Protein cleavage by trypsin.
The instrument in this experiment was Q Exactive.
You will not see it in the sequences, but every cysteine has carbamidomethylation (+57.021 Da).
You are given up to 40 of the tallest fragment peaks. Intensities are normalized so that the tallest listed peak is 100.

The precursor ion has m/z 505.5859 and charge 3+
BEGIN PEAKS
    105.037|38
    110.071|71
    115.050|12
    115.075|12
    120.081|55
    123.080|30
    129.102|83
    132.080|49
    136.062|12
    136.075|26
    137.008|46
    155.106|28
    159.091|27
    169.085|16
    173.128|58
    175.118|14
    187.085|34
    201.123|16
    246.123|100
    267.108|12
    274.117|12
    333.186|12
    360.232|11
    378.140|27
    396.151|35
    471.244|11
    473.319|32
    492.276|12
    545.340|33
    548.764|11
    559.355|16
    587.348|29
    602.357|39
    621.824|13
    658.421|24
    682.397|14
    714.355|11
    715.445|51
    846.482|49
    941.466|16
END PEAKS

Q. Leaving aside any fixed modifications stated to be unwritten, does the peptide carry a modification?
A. None to report.

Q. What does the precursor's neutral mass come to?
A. 1513.736 Da, i.e. (m/z − 1.00728) × 3.

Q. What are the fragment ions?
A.
y3: 360.232
y4: 473.319
y5: 602.357
y6: 715.445
y7: 846.482
y8++: 492.276
y11++: 714.355
b2: 274.117
y1-H2O: 129.102
a2: 246.123
internal EEH-H2O: 378.140
internal EEH: 396.151
immonium H: 110.071
immonium W: 159.091

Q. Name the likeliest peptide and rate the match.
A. {"SWEEHMIEIGRK": 0.99}

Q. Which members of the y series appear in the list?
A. y3, y4, y5, y6, y7, y8 and y11.

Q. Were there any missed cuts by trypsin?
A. 1 in total, after R11.

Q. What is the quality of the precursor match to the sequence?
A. Expected m/z 505.5855; deviation +0.7 ppm.

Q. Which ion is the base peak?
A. It is a2 at m/z 246.123: the first 2 residues (SW), charge 1+, minus CO.